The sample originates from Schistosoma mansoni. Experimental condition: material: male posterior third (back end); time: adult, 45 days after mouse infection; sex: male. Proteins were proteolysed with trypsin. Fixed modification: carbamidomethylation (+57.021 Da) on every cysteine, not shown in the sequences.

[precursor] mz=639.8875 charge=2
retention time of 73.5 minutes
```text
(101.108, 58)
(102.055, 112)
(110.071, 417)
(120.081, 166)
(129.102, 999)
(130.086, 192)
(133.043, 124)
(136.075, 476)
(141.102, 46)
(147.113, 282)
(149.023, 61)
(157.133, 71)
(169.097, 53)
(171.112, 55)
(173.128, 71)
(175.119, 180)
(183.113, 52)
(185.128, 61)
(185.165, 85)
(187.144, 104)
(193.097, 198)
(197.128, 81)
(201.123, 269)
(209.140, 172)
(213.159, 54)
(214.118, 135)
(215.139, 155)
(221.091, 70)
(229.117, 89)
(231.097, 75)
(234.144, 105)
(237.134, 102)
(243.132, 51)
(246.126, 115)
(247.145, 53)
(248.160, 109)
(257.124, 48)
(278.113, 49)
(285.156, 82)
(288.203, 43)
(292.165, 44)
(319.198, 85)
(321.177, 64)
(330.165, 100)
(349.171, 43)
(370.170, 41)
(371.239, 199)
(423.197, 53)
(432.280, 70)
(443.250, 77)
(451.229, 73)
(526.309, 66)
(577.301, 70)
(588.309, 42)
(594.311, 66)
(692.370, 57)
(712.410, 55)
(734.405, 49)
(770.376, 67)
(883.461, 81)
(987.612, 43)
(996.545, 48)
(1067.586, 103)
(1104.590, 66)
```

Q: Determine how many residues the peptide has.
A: 11 residues.

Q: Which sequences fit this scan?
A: KYTEVIILATK 99%

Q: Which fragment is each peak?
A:
a1+ 101.108
imm E 102.055
y1-H2O+ 129.102
y1-NH3+ 130.086
imm Y 136.075
y1+ 147.113
y2+ 248.160
b2+ 292.165
y3+ 319.198
y4+ 432.280
b6+ 734.405
y9+ 987.612

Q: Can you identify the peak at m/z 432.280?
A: m/z 432.280 corresponds to y4+, i.e. the last 4 residues (LATK), charge 1+.

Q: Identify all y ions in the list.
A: y1, y2, y3, y4 and y9.

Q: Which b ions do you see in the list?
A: b2 and b6.

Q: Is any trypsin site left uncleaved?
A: The sequence shows 1: after K1.